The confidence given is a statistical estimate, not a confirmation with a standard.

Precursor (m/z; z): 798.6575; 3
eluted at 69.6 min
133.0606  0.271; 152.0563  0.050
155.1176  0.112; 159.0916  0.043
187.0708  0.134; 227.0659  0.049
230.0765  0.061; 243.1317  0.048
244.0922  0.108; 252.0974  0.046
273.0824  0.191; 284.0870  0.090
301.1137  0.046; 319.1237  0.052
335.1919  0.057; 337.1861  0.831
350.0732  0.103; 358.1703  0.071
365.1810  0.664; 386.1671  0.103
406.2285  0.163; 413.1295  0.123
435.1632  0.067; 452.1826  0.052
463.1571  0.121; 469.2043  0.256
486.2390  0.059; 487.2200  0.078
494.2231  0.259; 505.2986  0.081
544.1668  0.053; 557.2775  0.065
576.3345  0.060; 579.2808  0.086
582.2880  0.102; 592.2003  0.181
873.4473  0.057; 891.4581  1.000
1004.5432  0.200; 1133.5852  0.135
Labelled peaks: 133.0606 (y1), 159.0916 (immonium W), 244.0922 (y2-18), 273.0824 (b2), 301.1137 (y3-18), 319.1237 (y3), 358.1703 (a3), 386.1671 (b3), 469.2043 (b4-18), 582.2880 (b5-18)
Likeliest peptide: (carb)-DNLTLWTSENQGDEGDAGEGEN, very low

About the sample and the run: The sample under study is from Homo sapiens. Digest: trypsin. Instrument and fragmentation method: Q Exactive Plus, HCD.